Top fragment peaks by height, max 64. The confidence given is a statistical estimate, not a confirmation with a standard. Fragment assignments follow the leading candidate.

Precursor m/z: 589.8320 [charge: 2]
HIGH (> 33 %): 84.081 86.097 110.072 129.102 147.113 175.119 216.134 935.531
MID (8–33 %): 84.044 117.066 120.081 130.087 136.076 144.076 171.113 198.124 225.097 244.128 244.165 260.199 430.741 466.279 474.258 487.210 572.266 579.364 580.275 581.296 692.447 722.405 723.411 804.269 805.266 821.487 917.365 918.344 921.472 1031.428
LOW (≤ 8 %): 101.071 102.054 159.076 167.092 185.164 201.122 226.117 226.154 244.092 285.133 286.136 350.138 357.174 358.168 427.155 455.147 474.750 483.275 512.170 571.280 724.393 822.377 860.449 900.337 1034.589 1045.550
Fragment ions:
ion	m/z
y1	175.119
y3	466.279
y4	579.364
y5	692.447
y6	821.487
y7	935.531
y8	1034.589
b2	244.128
b3	358.168
b4	487.210
b2-H2O	226.117
a1	117.066
a2	216.134
int NE	244.092
int NEL	357.174
Imm-E-H2O	84.044
Imm-K-NH3	84.081
Imm-L/I	86.097
Imm-E	102.054
Imm-Y	136.076
Top hit: (+57.02)-SVNELIYKR
Reliability: moderate
Neutral mass: 1177.649 Da

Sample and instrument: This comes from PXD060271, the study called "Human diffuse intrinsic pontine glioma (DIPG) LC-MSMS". Organism: Homo sapiens. Sample details: material: cells; extract: anti-Flag immunoprecipitation. Digest: trypsin. Spectra were acquired by HCD fragmentation; the instrument was Q Exactive HF.